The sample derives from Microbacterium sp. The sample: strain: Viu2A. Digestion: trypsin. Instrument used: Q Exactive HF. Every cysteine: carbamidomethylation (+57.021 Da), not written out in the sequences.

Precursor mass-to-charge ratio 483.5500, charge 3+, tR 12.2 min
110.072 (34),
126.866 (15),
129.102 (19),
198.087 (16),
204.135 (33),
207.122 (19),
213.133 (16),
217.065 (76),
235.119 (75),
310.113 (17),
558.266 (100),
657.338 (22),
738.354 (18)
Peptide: TM(+15.99)HGDPHVPNDGR (60%)
Neutral mass: 1447.628 Da
Assigned peaks:
immonium H: 110.072
internal HGD: 310.113
y5: 558.266
y6: 657.338